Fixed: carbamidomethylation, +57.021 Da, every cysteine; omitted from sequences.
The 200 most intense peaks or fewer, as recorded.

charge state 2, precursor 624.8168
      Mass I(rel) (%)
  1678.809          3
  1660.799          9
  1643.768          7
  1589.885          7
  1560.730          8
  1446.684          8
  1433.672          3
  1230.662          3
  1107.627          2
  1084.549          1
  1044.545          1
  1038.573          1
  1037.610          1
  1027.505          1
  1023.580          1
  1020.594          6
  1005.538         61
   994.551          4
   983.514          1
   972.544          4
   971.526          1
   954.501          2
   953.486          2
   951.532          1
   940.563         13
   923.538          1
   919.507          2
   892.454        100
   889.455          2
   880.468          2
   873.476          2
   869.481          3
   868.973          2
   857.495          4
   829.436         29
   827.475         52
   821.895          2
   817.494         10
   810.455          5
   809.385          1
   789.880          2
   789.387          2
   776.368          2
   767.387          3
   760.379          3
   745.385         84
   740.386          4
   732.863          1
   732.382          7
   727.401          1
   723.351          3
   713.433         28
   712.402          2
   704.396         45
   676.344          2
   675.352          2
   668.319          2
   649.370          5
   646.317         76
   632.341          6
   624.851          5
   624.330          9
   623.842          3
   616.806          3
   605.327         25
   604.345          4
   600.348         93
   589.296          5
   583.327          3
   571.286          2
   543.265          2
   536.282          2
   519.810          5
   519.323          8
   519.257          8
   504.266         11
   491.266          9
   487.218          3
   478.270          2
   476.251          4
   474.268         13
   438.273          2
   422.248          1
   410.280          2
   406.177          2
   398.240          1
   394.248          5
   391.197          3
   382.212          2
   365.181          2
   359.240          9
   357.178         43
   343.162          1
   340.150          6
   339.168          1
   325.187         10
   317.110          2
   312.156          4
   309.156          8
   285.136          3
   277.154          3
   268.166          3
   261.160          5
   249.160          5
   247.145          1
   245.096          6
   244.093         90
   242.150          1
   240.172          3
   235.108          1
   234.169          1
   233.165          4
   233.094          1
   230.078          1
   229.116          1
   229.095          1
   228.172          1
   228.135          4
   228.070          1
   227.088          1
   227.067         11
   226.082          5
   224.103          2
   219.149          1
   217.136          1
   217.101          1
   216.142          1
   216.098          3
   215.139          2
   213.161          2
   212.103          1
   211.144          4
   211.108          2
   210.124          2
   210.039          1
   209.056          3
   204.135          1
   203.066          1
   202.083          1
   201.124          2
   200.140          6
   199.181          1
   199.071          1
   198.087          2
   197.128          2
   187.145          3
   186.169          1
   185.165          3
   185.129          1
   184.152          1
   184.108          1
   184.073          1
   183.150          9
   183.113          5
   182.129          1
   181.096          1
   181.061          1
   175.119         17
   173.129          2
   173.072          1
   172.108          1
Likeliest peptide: DQLFVGDDAIR
Reliability: very strong, 99%
PTMs: none; Chemical formula: C54H85N15O19; Calculated mass: 1247.6146 Da; Precursor error: +3.5 ppm; Protein: D-erythrose-4-phosphate dehydrogenase (epd, A0A2T4XXQ6); Species: Enterobacter cloacae; Neutral mass: 1247.619 Da; Stretches of unproven order: D1-Q2, A9-I10
Ions assigned:
- y8, 892.454
- b2, 244.093
- y7, 745.385
- y6, 646.317
- y9, 1005.538
- b3, 357.178
- y1, 175.119
- y4, 474.268
- b2-NH3, 227.067
- y3, 359.240
- b2 13C, 245.096
- b3-NH3, 340.150
- y5, 589.296
- b2-H2O, 226.082
- int LF, 261.160
- int LF-CO, 233.165
- b4-NH3, 487.218
- a2, 216.098
- y5-H2O, 571.286
- b3-H2O, 339.168
- int FV-CO, 219.149
- int QL, 242.150
- int FV, 247.145
- int AI, 185.129
- a2 13C, 217.101
- int LF-CO 13C, 234.169
- b2-H2O 13C, 227.088
- b2-NH3 13C, 228.070

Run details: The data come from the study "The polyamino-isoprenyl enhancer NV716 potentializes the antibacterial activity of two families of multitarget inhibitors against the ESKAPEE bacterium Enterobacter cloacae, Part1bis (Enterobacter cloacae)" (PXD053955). The sample was sourced from Enterobacter cloacae. Experimental condition: strain: ATCC 23355; material: cell lysate; extract: streptavidin enrichment of click-labelled proteins. The peptides result from digestion with trypsin. For these measurements the instrument was Q Exactive Plus. Multiply charged fragments may be listed at their singly charged m/z, since the data were charge-deconvoluted.